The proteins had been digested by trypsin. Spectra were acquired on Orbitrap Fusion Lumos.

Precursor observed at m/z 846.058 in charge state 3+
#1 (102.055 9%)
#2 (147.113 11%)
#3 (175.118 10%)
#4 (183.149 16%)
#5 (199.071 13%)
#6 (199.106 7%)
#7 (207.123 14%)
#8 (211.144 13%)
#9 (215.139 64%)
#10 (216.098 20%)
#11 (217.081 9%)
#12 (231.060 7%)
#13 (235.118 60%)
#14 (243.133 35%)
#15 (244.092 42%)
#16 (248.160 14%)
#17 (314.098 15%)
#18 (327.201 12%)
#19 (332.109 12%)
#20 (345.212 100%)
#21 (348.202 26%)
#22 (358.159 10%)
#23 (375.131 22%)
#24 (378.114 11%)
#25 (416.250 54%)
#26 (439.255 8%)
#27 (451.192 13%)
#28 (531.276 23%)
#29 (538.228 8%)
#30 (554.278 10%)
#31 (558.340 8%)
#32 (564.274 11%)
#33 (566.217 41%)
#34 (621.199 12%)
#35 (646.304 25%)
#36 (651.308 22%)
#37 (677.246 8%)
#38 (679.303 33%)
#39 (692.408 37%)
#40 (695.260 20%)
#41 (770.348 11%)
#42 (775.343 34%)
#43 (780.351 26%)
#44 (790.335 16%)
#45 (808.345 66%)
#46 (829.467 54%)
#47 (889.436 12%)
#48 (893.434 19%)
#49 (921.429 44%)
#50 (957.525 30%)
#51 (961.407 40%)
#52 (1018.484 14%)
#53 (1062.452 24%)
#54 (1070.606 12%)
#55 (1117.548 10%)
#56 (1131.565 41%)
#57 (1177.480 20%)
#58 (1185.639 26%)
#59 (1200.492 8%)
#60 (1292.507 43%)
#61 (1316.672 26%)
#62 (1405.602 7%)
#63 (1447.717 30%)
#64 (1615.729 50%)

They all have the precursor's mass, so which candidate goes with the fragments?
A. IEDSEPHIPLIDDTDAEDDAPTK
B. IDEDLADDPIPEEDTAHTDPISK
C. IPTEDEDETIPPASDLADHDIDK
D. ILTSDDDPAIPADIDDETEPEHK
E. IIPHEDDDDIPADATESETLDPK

Choice A, IEDSEPHIPLIDDTDAEDDAPTK.

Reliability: high, 99%
Assignments:
- imm E, 102.055
- y1, 147.113
- internal IP-CO, 183.149
- internal SE-H2O, 199.071
- internal PT, 199.106
- internal PH-CO, 207.123
- internal IP, 211.144
- a2, 215.139
- internal SE, 217.081
- internal DD, 231.060
- internal PH, 235.118
- b2, 243.133
- y2, 248.160
- internal EDS-H2O, 314.098
- y3-H2O, 327.201
- internal EDS, 332.109
- y3, 345.212
- internal PHI, 348.202
- b3, 358.159
- y4, 416.250
- internal PLID, 439.255
- internal SEPH, 451.192
- y5, 531.276
- internal PLIDD, 554.278
- internal PHIPL, 558.340
- y6, 646.304
- y7, 775.343
- a7, 780.351
- b7-H2O, 790.335
- b7, 808.345
- a8, 893.434
- b8, 921.429
- y9, 961.407
- b9, 1018.484
- y10, 1062.452
- b10, 1131.565
- y11, 1177.480
- y12, 1292.507
- y13, 1405.602
- y15, 1615.729